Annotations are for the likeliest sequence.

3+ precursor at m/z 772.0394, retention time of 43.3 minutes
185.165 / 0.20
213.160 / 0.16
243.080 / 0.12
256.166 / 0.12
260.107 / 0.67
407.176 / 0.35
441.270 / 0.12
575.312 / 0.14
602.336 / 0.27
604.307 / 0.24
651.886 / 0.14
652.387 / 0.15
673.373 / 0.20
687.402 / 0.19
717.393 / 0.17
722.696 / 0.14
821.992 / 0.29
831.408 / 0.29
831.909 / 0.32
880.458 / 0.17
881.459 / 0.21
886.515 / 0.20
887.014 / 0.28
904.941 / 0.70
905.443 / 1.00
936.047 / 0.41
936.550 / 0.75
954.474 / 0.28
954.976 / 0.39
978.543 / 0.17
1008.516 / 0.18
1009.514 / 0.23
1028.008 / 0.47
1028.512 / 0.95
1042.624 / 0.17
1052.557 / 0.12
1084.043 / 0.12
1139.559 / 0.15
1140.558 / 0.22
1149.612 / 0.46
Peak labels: 602.336 is y5 | 673.373 is y6 +A | 1052.557 is y9 +HEI | 1149.612 is y10 +P | 575.312 is y10^2+ | 831.408 is y14^2+ | 904.941 is y15^2+ +F | 954.474 is y16^2+ +V | 1028.008 is y17^2+ +F | 260.107 is b2 +MQ | 407.176 is b3 +F | 243.080 is b2-NH3 | 831.909 is y14^2+ iso1 | 905.443 is y15^2+ iso1 | 954.976 is y16^2+ iso1 | 1028.512 is y17^2+ iso1
Potential peptides: {"MQFVFSFDYPHEIAPMNLK": 0.90}
Formula: C109H156N24O28S2
Precursor mass error: +0.1 ppm
Cleavages seen: 8 of 18
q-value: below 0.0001
Neutral mass: 2313.096 Da
Likely co-fragmented peptide: ALAFMQYLGSDGLR (2+), giving 256.166 is b3 | 604.307 is y6 | 717.393 is y7 | 880.458 is y8 | 1008.516 is y9 | 1139.559 is y10

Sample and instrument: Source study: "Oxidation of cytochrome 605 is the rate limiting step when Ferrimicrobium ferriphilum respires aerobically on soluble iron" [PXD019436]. The biological source of the sample is Ferrimicrobium acidiphilum DSM 19497. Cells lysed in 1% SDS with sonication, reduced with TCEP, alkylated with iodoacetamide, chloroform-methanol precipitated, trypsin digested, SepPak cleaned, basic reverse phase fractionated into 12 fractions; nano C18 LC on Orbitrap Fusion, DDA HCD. Conditions of this sample: strain: DSM 19497; material: cells. The protease here was trypsin. The fragmentation method was HCD, and the measurements were made on Orbitrap Fusion.